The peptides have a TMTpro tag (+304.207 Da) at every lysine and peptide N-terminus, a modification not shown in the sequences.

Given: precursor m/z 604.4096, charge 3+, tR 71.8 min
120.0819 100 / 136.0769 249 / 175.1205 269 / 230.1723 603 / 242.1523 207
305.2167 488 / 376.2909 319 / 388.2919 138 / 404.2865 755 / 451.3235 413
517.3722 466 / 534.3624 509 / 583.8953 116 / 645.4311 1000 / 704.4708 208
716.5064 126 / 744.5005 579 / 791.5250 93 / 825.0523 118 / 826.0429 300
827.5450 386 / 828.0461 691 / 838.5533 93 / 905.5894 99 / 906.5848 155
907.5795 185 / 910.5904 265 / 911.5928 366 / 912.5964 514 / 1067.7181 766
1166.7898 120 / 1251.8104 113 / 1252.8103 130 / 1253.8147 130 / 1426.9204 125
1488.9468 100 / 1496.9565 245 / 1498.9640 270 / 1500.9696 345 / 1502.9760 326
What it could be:
1. VIQVPSKK - 99%
Calculated monoisotopic mass: 1810.1862 Da
Precursor error: +11.5 ppm
Explained peaks: 451.32: y1, 1067.72: y4, 534.36: y4^2, 1166.79: y5, 583.90: y5^2, 704.47: y7^2, 404.29: b1, 517.37: b2, 645.43: b3, 744.50: b4, 376.29: a1, 716.51: a4, 242.15: internal-IQ, 305.22: tag ion

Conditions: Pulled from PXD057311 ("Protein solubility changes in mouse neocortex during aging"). The sample material stems from Mus musculus. Sample conditions: run type: fraction series; material: neocortex; fraction: basic pH fraction 42. The sample was digested using trypsin. The instrument was Orbitrap Exploris 480, and the fragmentation method was HCD.